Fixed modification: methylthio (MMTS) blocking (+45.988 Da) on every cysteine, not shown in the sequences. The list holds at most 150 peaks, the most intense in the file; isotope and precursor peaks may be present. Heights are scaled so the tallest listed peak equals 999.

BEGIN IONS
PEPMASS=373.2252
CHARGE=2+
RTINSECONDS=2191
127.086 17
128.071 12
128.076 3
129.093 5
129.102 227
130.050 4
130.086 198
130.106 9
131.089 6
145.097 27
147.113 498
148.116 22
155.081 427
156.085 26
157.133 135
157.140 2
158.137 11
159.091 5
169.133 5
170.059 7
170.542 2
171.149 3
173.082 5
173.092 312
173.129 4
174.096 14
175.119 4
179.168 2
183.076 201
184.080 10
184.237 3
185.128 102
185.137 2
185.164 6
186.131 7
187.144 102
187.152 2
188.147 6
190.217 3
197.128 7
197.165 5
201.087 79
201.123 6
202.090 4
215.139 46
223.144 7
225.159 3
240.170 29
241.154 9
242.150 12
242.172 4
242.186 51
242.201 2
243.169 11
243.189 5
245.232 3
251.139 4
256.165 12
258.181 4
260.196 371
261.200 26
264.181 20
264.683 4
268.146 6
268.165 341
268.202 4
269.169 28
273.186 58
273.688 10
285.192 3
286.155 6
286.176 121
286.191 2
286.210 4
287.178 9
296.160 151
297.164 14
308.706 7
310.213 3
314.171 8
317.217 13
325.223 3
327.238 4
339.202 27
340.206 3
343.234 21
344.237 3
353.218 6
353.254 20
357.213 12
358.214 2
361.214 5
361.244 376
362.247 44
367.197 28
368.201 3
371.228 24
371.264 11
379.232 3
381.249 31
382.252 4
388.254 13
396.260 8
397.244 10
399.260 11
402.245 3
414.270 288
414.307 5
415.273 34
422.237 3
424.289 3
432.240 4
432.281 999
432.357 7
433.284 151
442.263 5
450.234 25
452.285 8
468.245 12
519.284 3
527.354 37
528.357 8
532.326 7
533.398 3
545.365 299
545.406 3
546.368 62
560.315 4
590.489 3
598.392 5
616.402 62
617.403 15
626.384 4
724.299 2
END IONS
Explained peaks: 147.113 y1, 260.196 y2, 361.244 y3, 432.281 y4, 545.365 y5, 273.186 y5^2, 616.402 y6, 308.706 y6^2, 201.087 b2, 314.171 b3, 129.102 y1-18, 130.086 y1-17, 242.186 y2-18, 243.169 y2-17, 343.234 y3-18, 414.270 y4-18, 527.354 y5-18, 264.181 y5-18^2, 598.392 y6-18, 183.076 b2-18, 296.160 b3-18, 367.197 b4-18, 468.245 b5-18, 173.092 a2, 286.176 a3, 157.133 internal AI-28, 185.128 internal AI, 187.144 internal TL-28, 197.128 internal TL-18, 215.139 internal TL, 256.165 internal AIA, 357.213 internal AIAT, 399.260 internal IATL, 130.106 y1-18 13C, 131.089 y1-17 13C, 148.116 y1 13C, 158.137 internal AI-28 13C, 174.096 a2 13C, 184.080 b2-18 13C, 186.131 internal AI 13C, 188.147 internal TL-28 13C, 202.090 b2 13C, 243.189 y2-18 13C, 261.200 y2 13C, 264.683 y5-18^2 13C, 273.688 y5^2 13C, 287.178 a3 13C, 297.164 b3-18 13C, 344.237 y3-18 13C, 358.214 internal AIAT 13C, 362.247 y3 13C, 368.201 b4-18 13C, 415.273 y4-18 13C, 433.284 y4 13C, 528.357 y5-18 13C, 546.368 y5 13C, 617.403 y6 13C
First choice: EAIATLK
Confidence: 0.80
Close rivals: EAIATIK 0.15
These differ only by I and L, which have the same mass.
Neutral mass: 744.436 Da

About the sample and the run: The sample material stems from Marchantia polymorpha. Protease for the digest: trypsin. Spectra from Orbitrap Exploris 480, fragmentation method HCD.